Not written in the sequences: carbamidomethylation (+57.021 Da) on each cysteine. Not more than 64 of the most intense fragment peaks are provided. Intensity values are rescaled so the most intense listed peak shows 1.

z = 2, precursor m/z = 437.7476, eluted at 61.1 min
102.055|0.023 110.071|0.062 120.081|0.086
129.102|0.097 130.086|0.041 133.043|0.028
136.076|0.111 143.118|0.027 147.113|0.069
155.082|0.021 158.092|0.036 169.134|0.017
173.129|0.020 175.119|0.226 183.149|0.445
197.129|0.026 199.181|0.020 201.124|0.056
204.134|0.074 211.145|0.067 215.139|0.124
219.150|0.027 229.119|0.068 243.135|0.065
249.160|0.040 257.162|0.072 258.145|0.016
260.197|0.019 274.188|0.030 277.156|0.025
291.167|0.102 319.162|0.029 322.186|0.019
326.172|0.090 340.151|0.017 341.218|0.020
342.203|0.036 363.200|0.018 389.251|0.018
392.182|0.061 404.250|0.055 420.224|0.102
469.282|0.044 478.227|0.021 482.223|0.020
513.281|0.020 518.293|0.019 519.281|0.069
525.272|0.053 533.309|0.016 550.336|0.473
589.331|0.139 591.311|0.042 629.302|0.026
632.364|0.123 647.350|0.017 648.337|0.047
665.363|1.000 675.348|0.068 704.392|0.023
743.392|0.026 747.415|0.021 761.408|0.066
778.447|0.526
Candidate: LEIDISGK
ID confidence: good
Calculated monoisotopic mass: 873.4807 Da
Explained intensity: 17%
Bond coverage: 7 of 7
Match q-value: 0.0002
Source protein: Uncharacterized protein (g.24703, A0A1B6F4E3)
Fragment ions:
102.055|0.023 [E immonium] 110.071|0.062 [none] 120.081|0.086 [none]
129.102|0.097 [y1-H2O] 130.086|0.041 [y1-NH3] 133.043|0.028 [none]
136.076|0.111 [none] 143.118|0.027 [none] 147.113|0.069 [y1]
155.082|0.021 [none] 158.092|0.036 [none] 169.134|0.017 [none]
173.129|0.020 [none] 175.119|0.226 [none] 183.149|0.445 [none]
197.129|0.026 [none] 199.181|0.020 [none] 201.124|0.056 [none]
204.134|0.074 [y2] 211.145|0.067 [none] 215.139|0.124 [a2]
219.150|0.027 [none] 229.119|0.068 [none] 243.135|0.065 [b2]
249.160|0.040 [none] 257.162|0.072 [none] 258.145|0.016 [none]
260.197|0.019 [none] 274.188|0.030 [none] 277.156|0.025 [none]
291.167|0.102 [y3] 319.162|0.029 [none] 322.186|0.019 [none]
326.172|0.090 [none] 340.151|0.017 [none] 341.218|0.020 [none]
342.203|0.036 [none] 363.200|0.018 [none] 389.251|0.018 [none]
392.182|0.061 [none] 404.250|0.055 [y4] 420.224|0.102 [none]
469.282|0.044 [none] 478.227|0.021 [none] 482.223|0.020 [none]
513.281|0.020 [none] 518.293|0.019 [none] 519.281|0.069 [y5]
525.272|0.053 [none] 533.309|0.016 [none] 550.336|0.473 [none]
589.331|0.139 [none] 591.311|0.042 [none] 629.302|0.026 [none]
632.364|0.123 [y6] 647.350|0.017 [none] 648.337|0.047 [none]
665.363|1.000 [none] 675.348|0.068 [none] 704.392|0.023 [none]
743.392|0.026 [y7-H2O] 747.415|0.021 [none] 761.408|0.066 [y7]
778.447|0.526 [none]

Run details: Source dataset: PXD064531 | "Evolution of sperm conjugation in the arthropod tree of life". Sample conditions: organism: Cuerna striata; material: spermatostyles (pooled from several males); extract: SDS-PAGE gel slice, in-gel tryptic digest; fraction: gel slice 2. Digest: trypsin. Acquired on Orbitrap Fusion Lumos.